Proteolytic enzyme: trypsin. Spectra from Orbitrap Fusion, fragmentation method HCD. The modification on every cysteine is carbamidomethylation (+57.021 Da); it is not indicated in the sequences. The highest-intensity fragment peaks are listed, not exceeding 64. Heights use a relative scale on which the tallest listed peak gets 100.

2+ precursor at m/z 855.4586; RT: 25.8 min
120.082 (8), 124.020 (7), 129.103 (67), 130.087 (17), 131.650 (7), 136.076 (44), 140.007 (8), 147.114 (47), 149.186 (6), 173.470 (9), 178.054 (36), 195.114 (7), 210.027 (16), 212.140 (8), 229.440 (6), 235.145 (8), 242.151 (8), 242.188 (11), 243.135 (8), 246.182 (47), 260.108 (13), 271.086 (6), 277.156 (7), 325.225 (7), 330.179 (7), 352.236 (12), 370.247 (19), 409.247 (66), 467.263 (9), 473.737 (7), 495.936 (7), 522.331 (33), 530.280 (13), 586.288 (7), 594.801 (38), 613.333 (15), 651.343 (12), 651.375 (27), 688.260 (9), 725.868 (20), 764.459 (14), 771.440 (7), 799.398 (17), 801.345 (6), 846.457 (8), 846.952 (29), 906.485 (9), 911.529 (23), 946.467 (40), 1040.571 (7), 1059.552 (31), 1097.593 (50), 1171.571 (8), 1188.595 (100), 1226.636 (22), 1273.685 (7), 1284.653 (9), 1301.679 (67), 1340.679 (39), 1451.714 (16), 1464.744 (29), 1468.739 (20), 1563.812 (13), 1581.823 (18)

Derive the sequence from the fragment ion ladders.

The precursor at m/z 855.4586 with charge 2+ has a neutral mass of 1708.903 Da.

y ions, from the C-terminus, starting at water plus a proton (19.018):
y1 147.114: +128.096 = K
y2 246.182: +99.068 = V
y3 409.247: +163.065 = Y
y4 522.331: +113.084 = L/I
y5 651.375: +129.044 = E
y6 764.459: +113.084 = L/I
y7 911.529: +147.070 = F
y8 1040.571: +129.042 = E
y9 1097.593: +57.022 = G
y10 1226.636: +129.043 = E
y11 1340.679: +114.043 = N
y12 1468.739: +128.060 = Q
y13 1581.823: +113.084 = L/I
Subtracting the last y ion from MH+: 128.09 = K

With a proton (1.007) as the starting point, the b ladder from the N-terminus reads:
b2 242.188: +241.181 = possibly K + L/I
b3 370.247: +128.059 = Q
b5 613.333: +243.086 = possibly D + Q, or E + N, or G + W
b? 799.398: +186.065 = possibly W, or A + D, or E + G
b? 946.467: +147.069 = F
b? 1059.552: +113.085 = L/I
b? 1188.595: +129.043 = E
b? 1301.679: +113.084 = L/I
b? 1464.744: +163.065 = Y
b? 1563.812: +99.068 = V
Between the last b ion and the whole peptide (MH+ - H2O): 128.09 = K

Answer: the peptide is KLQNEGEFIEIYVK, with calculated mass 1708.904 Da. The ladders do not distinguish L from I.

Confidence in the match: 99%
Ions assigned: 120.082 is F immonium | 129.103 is y1-H2O | 130.087 is y1-NH3 | 136.076 is Y immonium | 147.114 is y1 | 242.151 is internal-LQ | 242.188 is b2 | 243.135 is internal-IE | 246.182 is y2 | 277.156 is internal-IY | 352.236 is b3-H2O | 370.247 is b3 | 409.247 is y3 | 467.263 is b4-NH3 | 473.737 is b8^2+ | 522.331 is y4 | 530.280 is b9^2+ | 586.288 is b10-NH3^2+ | 594.801 is b10^2+ | 613.333 is b5 | 651.343 is b11^2+ | 651.375 is y5 | 725.868 is y12-H2O^2+ | 764.459 is y6 | 799.398 is b7 | 846.457 is prec-H2O^2+ | 846.952 is prec-NH3^2+ | 911.529 is y7 | 946.467 is b8 | 1040.571 is y8 | 1059.552 is b9 | 1097.593 is y9 | 1171.571 is b10-NH3 | 1188.595 is b10 | 1226.636 is y10 | 1273.685 is a11 | 1284.653 is b11-NH3 | 1301.679 is b11 | 1340.679 is y11 | 1451.714 is y12-NH3 | 1464.744 is b12 | 1468.739 is y12 | 1563.812 is b13 | 1581.823 is y13